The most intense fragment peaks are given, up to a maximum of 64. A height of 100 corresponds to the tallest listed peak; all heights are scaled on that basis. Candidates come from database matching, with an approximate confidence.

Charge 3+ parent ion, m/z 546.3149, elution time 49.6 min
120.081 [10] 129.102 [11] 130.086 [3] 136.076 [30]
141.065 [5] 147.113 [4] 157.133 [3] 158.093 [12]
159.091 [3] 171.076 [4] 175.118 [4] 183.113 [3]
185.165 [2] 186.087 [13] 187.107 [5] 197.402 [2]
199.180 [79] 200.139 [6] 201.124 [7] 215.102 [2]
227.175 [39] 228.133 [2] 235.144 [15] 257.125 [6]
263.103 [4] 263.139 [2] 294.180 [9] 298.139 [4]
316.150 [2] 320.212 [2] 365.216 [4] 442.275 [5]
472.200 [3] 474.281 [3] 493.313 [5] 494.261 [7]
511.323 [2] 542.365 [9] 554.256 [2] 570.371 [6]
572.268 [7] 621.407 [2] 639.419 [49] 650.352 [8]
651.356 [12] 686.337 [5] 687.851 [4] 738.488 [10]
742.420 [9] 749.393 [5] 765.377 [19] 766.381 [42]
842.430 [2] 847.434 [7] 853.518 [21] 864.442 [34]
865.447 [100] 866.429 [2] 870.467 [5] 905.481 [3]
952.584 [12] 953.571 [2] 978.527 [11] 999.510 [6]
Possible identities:
#1 NAAIDSLVDVPPAVKK (confidence 0.99)
Mods: none
Error: +2.0 ppm
Matched intensity: 26%
Cleavages seen: 9 of 15
Protein: Uncharacterized protein (SMACR_05433, A0A8S8ZI27)
Organism: Sordaria macrospora
Stretches of unproven order: N1-A2, I4-S6, P12-K15
Assignments: y6+ 639.42; y8+ 853.52; b2+ 186.09; a2+ 158.09; y9+ 952.58; y1-H2O+ 129.10; y7+ 738.49; y5+ 542.37; int. VPP 294.18; b6+ 572.27; b3+ 257.13; int. PPAVK 493.31; y1+ 147.11; int. VPPA 365.22; int. IDS-H2O 298.14; y1-NH3+ 130.09; int. IDS 316.15; y6++ 320.21; b6-H2O+ 554.26

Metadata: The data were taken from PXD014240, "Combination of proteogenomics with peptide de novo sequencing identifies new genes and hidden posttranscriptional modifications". Species: Sordaria macrospora. Recorded for this sample: strain: R19027 (wild type); genotype: wild type; genome: PRJNA391581; material: mycelium; time: 7 days; medium: BMM liquid medium; method: trypsin digestion, pH 8. Digestion: trypsin.